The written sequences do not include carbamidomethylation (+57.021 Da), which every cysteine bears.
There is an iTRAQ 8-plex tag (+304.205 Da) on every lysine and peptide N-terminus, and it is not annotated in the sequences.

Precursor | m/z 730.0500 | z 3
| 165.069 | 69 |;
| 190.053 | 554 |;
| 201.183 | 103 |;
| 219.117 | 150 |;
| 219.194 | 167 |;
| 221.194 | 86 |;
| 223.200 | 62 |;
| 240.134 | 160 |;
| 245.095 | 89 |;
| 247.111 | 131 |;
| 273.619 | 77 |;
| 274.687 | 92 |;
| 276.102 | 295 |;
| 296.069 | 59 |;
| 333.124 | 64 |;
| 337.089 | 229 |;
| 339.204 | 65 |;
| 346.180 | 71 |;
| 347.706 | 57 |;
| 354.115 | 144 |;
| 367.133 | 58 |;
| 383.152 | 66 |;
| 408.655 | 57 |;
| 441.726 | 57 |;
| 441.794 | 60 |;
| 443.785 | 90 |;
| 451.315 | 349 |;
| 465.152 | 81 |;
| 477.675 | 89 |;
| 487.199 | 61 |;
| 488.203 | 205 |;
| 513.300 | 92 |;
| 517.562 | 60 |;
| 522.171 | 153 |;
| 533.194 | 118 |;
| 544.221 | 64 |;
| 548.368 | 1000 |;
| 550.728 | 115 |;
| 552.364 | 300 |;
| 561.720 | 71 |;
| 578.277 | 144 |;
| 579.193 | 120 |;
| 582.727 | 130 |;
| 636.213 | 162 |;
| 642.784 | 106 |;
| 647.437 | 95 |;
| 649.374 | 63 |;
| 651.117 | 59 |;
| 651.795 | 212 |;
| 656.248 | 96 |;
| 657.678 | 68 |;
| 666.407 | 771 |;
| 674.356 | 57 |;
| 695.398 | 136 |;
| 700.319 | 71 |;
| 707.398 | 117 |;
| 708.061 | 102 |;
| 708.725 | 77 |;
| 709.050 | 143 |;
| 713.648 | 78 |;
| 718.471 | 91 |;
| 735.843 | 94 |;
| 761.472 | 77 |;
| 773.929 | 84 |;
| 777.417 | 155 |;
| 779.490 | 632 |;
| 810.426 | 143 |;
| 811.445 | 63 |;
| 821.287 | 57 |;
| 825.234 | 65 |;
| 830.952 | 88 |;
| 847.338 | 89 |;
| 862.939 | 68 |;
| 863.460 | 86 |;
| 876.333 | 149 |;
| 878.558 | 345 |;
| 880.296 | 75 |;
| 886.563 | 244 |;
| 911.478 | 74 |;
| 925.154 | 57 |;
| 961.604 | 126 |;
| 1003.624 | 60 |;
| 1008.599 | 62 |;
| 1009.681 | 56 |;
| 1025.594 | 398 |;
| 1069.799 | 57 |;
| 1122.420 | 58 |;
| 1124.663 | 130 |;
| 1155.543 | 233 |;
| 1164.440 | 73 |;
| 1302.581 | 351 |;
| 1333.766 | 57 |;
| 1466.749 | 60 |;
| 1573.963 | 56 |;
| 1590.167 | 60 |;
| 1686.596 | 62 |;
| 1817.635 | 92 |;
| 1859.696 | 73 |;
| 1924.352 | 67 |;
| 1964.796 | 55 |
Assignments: nothing assigned
Proposed peptide: no confident match
Precursor neutral mass: 2187.128 Da

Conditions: Biological source: Phaeodactylum tricornutum. Which instrument? LTQ Orbitrap Velos.